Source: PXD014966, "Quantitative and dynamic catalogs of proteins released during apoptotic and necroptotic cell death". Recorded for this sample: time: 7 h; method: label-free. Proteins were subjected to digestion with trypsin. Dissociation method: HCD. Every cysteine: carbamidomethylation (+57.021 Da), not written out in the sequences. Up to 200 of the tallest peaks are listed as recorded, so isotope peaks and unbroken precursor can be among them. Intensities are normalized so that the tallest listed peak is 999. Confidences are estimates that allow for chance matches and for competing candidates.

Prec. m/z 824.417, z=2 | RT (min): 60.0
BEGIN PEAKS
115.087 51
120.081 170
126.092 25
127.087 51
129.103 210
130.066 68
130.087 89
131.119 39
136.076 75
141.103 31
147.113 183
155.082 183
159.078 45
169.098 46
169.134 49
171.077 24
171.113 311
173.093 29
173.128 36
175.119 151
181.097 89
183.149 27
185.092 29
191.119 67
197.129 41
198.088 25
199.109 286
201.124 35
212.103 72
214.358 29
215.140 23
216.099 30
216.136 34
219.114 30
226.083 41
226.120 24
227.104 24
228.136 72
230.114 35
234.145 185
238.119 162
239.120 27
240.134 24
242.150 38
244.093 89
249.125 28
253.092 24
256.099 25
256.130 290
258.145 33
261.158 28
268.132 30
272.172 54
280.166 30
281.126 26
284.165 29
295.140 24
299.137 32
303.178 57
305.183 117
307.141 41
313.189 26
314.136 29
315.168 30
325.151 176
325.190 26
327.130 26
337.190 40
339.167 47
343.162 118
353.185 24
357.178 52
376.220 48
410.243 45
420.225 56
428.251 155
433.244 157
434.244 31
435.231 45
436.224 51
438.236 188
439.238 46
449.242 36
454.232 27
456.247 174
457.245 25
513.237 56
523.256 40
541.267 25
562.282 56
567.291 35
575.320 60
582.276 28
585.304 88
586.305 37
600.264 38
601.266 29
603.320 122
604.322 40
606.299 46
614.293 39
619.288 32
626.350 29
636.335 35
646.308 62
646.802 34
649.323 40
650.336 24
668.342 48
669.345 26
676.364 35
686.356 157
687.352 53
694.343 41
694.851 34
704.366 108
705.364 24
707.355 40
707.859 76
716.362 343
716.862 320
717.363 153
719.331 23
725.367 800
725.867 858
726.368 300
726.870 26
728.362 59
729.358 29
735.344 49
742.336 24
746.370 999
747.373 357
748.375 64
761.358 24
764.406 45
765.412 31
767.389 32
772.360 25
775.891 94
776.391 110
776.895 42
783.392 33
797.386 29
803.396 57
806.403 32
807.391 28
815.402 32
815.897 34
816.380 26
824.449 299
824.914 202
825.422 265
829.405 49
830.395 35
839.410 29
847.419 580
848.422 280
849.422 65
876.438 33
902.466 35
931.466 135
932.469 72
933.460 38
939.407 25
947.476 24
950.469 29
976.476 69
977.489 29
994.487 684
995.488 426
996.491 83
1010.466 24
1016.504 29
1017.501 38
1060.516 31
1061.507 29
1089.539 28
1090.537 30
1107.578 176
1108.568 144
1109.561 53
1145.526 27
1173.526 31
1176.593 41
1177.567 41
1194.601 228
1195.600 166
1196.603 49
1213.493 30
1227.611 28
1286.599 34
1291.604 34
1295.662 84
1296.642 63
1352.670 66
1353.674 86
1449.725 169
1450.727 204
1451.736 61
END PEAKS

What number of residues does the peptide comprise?
A total of 17 residues.

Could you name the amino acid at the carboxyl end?
Residue: lysine (K).

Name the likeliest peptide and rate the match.
PTPGTSLFTPSEGAASK - confident

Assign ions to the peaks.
[(120.081, "imm F"), (127.087, "internal PG-CO"), (129.103, "y1-H2O"), (130.087, "y1-NH3"), (147.113, "y1"), (155.082, "internal PG"), (159.078, "internal GT"), (171.113, "a2"), (173.128, "internal SL-CO"), (181.097, "b2-H2O"), (185.092, "internal PS"), (199.109, "b2"), (201.124, "internal SL"), (212.103, "internal AAS-H2O"), (216.136, "y2-H2O"), (230.114, "internal AAS"), (234.145, "y2"), (238.119, "internal TPG-H2O"), (239.120, "internal TPG-H2O M+1"), (249.125, "internal FT"), (256.130, "internal TPG"), (261.158, "internal LF"), (305.183, "y3"), (314.136, "internal PSE"), (325.190, "a4"), (343.162, "internal PGTS"), (353.185, "b4"), (357.178, "internal TPGT"), (376.220, "y4"), (433.244, "y5"), (434.244, "y5 M+1"), (436.224, "b5-H2O"), (449.242, "internal TSLF"), (454.232, "b5"), (456.247, "internal PGTSL"), (523.256, "b6-H2O"), (541.267, "b6"), (562.282, "y6"), (603.320, "internal PGTSLF"), (604.322, "internal PGTSLF M+1"), (636.335, "b7-H2O"), (649.323, "y7"), (716.362, "y15-H2O^2"), (716.862, "y15-H2O^2 M+1"), (717.363, "y15-H2O^2 M+2"), (725.367, "y15^2"), (725.867, "y15^2 M+1"), (726.368, "y15^2 M+2"), (726.870, "y15^2 M+3"), (728.362, "y8-H2O"), (746.370, "y8"), (747.373, "y8 M+1"), (748.375, "y8 M+2"), (775.891, "y16^2"), (776.391, "y16^2 M+1"), (776.895, "y16^2 M+2"), (829.405, "y9-H2O"), (830.395, "y9-NH3"), (847.419, "y9"), (848.422, "y9 M+1"), (849.422, "y9 M+2"), (902.466, "b9"), (976.476, "y10-H2O"), (994.487, "y10"), (995.488, "y10 M+1"), (996.491, "y10 M+2"), (1090.537, "y11-NH3"), (1107.578, "y11"), (1176.593, "y12-H2O"), (1177.567, "y12-NH3"), (1194.601, "y12"), (1195.600, "y12 M+1"), (1196.603, "y12 M+2"), (1295.662, "y13"), (1352.670, "y14"), (1353.674, "y14 M+1"), (1449.725, "y15"), (1450.727, "y15 M+1"), (1451.736, "y15 M+2")]

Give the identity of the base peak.
Ion: y8. m/z: 746.370. Corresponds to the last 8 residues (PSEGAASK), charge 1+.